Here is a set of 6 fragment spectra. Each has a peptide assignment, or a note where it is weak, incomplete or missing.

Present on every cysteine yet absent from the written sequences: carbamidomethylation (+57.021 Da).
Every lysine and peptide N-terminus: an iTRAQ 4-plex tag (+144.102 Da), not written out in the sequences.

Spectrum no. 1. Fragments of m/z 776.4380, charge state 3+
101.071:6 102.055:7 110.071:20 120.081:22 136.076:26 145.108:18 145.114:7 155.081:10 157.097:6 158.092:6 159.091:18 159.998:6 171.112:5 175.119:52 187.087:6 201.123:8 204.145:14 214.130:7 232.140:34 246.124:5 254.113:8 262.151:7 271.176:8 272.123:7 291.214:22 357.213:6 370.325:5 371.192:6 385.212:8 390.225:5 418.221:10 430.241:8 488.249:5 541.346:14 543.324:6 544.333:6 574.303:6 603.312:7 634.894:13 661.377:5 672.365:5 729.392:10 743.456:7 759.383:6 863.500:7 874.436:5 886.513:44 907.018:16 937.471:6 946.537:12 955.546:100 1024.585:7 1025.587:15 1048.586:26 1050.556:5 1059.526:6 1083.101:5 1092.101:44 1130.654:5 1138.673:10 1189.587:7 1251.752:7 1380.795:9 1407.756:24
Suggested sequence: SWPSSLQELLRPTFPGVIR (0.90)
PTMs: only the fixed ones | Formula: C105[13C]3H171N28[15N]O28 | Share of listed intensity explained: 63% | Organism: Mus musculus | Residues whose order the peaks leave open: S5-E8, L9-R11, P12-F14, P15-I18
Marked peaks: Imm-Q (101.07) | Imm-E (102.06) | Imm-F (120.08) | whole tag (145.11) | internal PG (155.08) | internal GV (157.10) | y1-NH3 (158.09) | Imm-W (159.09) | y1 (175.12) | internal SL (201.12) | a1 (204.15) | b1 (232.14) | internal PSS-H2O (254.11) | y5²⁺ (271.18) | internal PSS (272.12) | internal LQE (371.19) | a2 (390.23) | b2 (418.22) | y5 (541.35) | y11²⁺ (634.89) | y15²⁺ (863.50) | y8 (886.51) | y16²⁺ (907.02) | y17-H2O²⁺ (946.54) | y17²⁺ (955.55) | y9-NH3 (1025.59) | y18²⁺ (1048.59) | b8 (1059.53) | y10-NH3 (1138.67) | y11-NH3 (1251.75) | y12-NH3 (1380.80)

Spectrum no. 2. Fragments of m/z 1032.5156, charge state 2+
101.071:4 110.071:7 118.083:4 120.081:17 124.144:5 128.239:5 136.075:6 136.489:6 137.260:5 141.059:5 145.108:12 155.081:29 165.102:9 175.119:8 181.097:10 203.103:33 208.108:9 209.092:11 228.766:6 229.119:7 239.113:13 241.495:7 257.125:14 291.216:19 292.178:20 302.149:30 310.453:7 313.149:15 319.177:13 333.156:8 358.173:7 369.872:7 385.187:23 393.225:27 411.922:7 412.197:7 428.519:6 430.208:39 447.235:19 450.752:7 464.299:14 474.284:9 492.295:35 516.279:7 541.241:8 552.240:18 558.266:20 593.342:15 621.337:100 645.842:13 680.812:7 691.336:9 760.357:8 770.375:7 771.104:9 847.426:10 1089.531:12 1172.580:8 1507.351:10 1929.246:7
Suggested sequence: FTVEPENQTIPGFQQPS selected as M+1 (0.99)
PTMs: only the fixed ones | Formula: C90[13C]3H139N22[15N]O30 | Share of listed intensity explained: 53% | Organism: Mus musculus | Residues whose order the peaks leave open: P5-E6, N7-Q8, T9-I10, P11-Q15, P16-S17
Marked peaks: Imm-Q (101.07) | Imm-F (120.08) | whole tag (145.11) | y2 (203.10) | b1 (292.18) | internal PGF (302.15) | y3-H2O (313.15) | internal GFQ (333.16) | b2 (393.23) | internal PGFQ (430.21) | a3 (464.30) | b3-H2O (474.28) | b3 (492.30) | internal PGFQQ (558.27) | a4 (593.34) | b4 (621.34) | y7 (760.36) | b6 (847.43) | b8 (1089.53) | b9-H2O (1172.58)

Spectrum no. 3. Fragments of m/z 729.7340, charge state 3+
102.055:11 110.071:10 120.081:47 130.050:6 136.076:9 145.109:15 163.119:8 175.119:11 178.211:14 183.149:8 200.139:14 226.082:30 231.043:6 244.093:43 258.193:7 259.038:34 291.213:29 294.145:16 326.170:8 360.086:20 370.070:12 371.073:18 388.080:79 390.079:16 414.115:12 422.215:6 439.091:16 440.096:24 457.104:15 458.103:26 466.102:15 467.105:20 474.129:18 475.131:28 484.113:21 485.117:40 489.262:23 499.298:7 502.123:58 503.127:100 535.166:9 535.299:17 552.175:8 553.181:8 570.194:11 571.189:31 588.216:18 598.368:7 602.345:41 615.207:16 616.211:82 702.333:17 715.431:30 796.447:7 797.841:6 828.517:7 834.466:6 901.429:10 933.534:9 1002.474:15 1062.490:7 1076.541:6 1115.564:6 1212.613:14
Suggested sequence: CALLLLFPLTAQHENFR (0.99)
PTMs: only the fixed ones | Formula: C98[13C]3H159N26[15N]O25S | Share of listed intensity explained: 20% | Organism: Mus musculus | Residues whose order the peaks leave open: C1-L3, A11-Q12, H13-F16
Marked peaks: Imm-E (102.06) | Imm-H (110.07) | Imm-F (120.08) | whole tag (145.11) | y1 (175.12) | b3 (489.26) | b4 (602.35) | y5 (702.33) | b5 (715.43) | b6 (828.52) | y7 (901.43) | y8 (1002.47) | y9 (1115.56) | y10 (1212.61)

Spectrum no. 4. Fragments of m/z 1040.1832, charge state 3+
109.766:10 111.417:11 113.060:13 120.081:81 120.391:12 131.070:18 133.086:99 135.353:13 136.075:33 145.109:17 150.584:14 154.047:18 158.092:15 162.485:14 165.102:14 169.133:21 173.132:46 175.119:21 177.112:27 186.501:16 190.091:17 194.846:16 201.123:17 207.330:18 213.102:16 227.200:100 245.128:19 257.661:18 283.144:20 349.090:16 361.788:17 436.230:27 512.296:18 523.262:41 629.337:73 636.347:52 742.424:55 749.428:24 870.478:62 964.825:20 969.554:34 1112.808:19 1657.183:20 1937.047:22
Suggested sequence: IQENLQVFDFQLSEEDM[Oxidation]AAILSFNR selected as M+1 (0.45); IQENIQVFDFQLSEEDM[Oxidation]AAILSFNR selected as M+1 (0.45)
These differ only by I and L, which have the same mass.
Marked peaks (best match): Imm-F (120.08) | whole tag (145.11) | y1-NH3 (158.09) | y1 (175.12) | y3 (436.23) | y4 (523.26) | b4 (629.34) | y5 (636.35) | b5 (742.42) | y6 (749.43) | b6 (870.48) | b7 (969.55)

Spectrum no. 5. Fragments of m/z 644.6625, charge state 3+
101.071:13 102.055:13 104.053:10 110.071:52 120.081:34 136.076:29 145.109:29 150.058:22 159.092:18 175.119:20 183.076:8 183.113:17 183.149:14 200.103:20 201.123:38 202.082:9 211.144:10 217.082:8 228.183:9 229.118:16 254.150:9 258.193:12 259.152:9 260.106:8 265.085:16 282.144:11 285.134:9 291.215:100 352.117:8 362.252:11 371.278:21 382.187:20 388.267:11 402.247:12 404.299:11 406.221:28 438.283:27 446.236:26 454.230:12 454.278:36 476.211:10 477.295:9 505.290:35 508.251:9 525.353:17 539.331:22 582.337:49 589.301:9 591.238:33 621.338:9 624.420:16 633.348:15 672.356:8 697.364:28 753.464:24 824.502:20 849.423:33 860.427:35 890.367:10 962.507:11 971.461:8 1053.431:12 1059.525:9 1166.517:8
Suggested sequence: NFVQTDLPFHPLTQM (0.99)
PTMs: only the fixed ones | Formula: C86[13C]3H134N21[15N]O24S | Share of listed intensity explained: 27% | Organism: Mus musculus | Residues whose order the peaks leave open: T5-D6, P8-H10, P11-Q14
Marked peaks: Imm-Q (101.07) | Imm-M (104.05) | Imm-H (110.07) | Imm-F (120.08) | whole tag (145.11) | y1 (150.06) | b1 (259.15) | y2-H2O (260.11) | internal PFH (382.19) | b2 (406.22) | a3 (477.30) | b3 (505.29) | y5 (589.30) | b4 (633.35) | b6 (849.42) | b7 (962.51)

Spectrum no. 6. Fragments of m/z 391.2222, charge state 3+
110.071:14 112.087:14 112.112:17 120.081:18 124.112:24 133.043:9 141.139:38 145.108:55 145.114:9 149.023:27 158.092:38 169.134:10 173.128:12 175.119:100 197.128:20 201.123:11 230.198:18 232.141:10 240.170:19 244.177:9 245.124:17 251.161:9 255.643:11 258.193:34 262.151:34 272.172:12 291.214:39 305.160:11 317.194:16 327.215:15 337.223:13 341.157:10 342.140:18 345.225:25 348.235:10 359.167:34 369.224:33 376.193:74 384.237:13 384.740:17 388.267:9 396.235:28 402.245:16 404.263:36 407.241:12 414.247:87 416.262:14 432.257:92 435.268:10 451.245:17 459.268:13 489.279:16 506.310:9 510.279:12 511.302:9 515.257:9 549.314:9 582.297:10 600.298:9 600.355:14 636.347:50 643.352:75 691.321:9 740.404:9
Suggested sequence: LSSPAT[Dehydrated]LNSR (0.90)
PTMs: dehydration on T6 | Formula: C47[13C]3H86N15[15N]O16 | Share of listed intensity explained: 54% | Organism: Sus scrofa | Residues whose order the peaks leave open: A5-T6
Marked peaks: Imm-R-NH3 (112.09) | whole tag (145.11) | y1-NH3 (158.09) | internal T[Dehydrated]L-CO (169.13) | y1 (175.12) | internal T[Dehydrated]L (197.13) | a1 (230.20) | y2-NH3 (245.12) | b1 (258.19) | y2 (262.15) | b2-H2O (327.22) | b2 (345.23) | y3-NH3 (359.17) | y3 (376.19) | a3 (404.26) | b3-H2O (414.25) | b3 (432.26) | y4 (489.28) | b4-H2O (511.30) | y6 (643.35) | y7 (740.40)

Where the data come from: This sample is of Mus musculus origin. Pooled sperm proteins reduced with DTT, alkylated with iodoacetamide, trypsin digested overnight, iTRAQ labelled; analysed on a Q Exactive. The sample: material: sperm; itraq mix: Cmtm4 knockout and wild type. The protein sample was treated with trypsin for digestion. Instrument = Q Exactive.